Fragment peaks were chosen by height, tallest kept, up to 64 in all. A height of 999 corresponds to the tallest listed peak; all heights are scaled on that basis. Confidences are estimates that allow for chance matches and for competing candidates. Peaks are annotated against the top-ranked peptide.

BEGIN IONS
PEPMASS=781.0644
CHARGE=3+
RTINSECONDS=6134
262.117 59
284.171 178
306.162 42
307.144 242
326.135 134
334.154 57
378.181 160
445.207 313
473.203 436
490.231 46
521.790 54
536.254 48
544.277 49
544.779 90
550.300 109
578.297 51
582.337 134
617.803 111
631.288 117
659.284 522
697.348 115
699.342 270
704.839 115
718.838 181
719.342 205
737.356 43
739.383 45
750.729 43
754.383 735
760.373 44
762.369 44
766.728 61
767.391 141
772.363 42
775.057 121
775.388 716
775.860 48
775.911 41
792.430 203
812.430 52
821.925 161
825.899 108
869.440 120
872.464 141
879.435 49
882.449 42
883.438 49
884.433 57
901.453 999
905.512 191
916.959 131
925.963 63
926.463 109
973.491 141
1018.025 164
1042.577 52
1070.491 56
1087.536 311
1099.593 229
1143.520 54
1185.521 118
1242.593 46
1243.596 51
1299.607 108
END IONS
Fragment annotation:
775.388 → b(14)++
699.342 → b(6)
307.144 → y(2)
1099.593 → y(10)
719.342 → b(13)++ iso1
792.430 → y(7)
905.512 → y(8)
718.838 → b(13)++
1018.025 → b(19)++
821.925 → y(15)++
378.181 → y(3)
973.491 → b(18)-H2O++
916.959 → b(17)-H2O++
775.057 → precursor-H2O+++
869.440 → b(8)
926.463 → b(17)++ iso1
550.300 → y(10)++
1299.607 → b(12)
825.899 → b(15)++
925.963 → b(17)++
521.790 → y(9)++
1143.520 → b(10)
812.430 → b(7)
1042.577 → y(9)
578.297 → y(5)
1243.596 → b(11) iso1
879.435 → y(16)++
1242.593 → b(11)
882.449 → b(16)++
Peptide call: (+43.01)-GRDVLDLGC(+57.02)NVGHLTLSIAC(+57.02)K
Posterior probability: 0.99
Other candidates: n/a
PTMs: carbamylation on the N-terminus, carbamidomethylation on C9 and carbamidomethylation on C20
Formula: C97H165N31O32S2
Calculated monoisotopic mass: 2340.1678 Da
Precursor error: +1.5 ppm
Cleavages seen: 14 of 20
Organism: Homo sapiens
Precursor neutral mass: 2340.171 Da
Residues the ladder does not order: G1-L5, C9-N10, C20-K21

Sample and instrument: The sample was sourced from Homo sapiens. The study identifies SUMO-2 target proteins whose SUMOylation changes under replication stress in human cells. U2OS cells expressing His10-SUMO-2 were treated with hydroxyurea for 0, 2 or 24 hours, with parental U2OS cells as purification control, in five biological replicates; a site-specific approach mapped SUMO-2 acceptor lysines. Sample details: strain: U2OS; treatment: untreated; time: 0 h; extract: His10-SUMO-2 conjugate purification (denaturing). Digestion: trypsin. The data were collected using HCD fragmentation.